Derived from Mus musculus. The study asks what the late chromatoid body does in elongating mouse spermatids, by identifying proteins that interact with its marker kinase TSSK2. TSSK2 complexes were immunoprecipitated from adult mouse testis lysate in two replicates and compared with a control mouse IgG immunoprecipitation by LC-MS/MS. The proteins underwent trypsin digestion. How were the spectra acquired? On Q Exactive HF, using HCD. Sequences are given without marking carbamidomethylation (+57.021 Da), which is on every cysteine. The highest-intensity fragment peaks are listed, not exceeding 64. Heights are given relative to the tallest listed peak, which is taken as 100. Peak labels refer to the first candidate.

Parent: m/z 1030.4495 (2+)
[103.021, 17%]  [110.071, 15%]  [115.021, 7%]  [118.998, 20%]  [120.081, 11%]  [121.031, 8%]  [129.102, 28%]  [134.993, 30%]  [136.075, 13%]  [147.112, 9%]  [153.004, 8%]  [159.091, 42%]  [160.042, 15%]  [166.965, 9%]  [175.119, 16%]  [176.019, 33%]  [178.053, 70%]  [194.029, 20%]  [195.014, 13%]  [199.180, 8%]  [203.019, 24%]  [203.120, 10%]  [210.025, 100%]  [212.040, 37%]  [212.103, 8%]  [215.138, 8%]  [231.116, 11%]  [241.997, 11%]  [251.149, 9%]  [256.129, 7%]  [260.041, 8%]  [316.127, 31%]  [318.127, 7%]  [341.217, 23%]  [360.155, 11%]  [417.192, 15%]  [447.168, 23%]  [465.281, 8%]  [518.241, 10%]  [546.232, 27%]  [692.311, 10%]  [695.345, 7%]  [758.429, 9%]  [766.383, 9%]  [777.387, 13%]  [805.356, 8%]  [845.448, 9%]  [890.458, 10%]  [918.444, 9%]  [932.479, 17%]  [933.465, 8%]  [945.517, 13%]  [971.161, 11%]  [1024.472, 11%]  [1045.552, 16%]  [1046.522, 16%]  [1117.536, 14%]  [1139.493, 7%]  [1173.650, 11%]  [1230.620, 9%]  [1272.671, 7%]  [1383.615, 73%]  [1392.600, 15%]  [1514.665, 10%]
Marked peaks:
175.119  y1 +R
695.345  y6
766.383  y7 +A
1024.472  y9 +EE
1139.493  y10 +D
1383.615  y12 +PF
692.311  y12^2+
1514.665  y13 +M
231.116  b2 +VM
417.192  b3 +W
546.232  b4 +E
203.120  a2
518.241  a4
360.155  int PFD
447.168  int MWE
120.081  F immonium
159.091  W immonium
ID: VMWEMPFDEEASAQSFR (0.99)
Mods: none | Calculated mass: 2058.8815 Da | Mass error: +1.4 ppm | Organism: Mus musculus